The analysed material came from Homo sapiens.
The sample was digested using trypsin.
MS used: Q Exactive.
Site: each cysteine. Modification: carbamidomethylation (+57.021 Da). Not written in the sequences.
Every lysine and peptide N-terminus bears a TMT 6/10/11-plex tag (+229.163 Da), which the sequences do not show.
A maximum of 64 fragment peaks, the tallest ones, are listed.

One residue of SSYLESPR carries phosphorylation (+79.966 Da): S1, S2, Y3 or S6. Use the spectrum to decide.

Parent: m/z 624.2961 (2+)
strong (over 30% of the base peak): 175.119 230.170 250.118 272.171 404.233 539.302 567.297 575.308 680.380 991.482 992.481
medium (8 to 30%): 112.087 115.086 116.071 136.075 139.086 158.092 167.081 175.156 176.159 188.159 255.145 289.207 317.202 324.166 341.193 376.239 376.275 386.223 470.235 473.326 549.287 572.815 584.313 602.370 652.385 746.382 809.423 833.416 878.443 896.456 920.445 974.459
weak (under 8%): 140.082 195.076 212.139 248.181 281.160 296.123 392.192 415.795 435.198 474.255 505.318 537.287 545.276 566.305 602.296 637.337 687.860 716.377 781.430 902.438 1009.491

S6 fits b3 at 567.297, b4 at 680.380 and b5 at 809.423; the alternative, Y3, fails to. Fits S6, not S2: b2 at 404.233, b3 at 567.297 and b4 at 680.380. The evidence from b2 at 404.233, b3 at 567.297 and b4 at 680.380 fits S6 and not S1. Localized to S6: SSYLES(+79.97)PR.

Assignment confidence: almost certain
Fragment matches: immonium R-NH3 112.087 | immonium Y 136.075 | y1-NH3 158.092 | y1 175.119 | whole tag 230.170 | y2-NH3 255.145 | y2 272.171 | a1 289.207 | b1 317.202 | y3-H3PO4 341.193 | a2 376.239 | b2-H2O 386.223 | b2 404.233 | y4-H3PO4 470.235 | a3 539.302 | b3-H2O 549.287 | b3 567.297 | p-H3PO4(2+) 575.308 | a4 652.385 | b4 680.380 | y6-H3PO4 746.382 | a5 781.430 | b5 809.423 | y7-H3PO4 833.416 | b6-H3PO4 878.443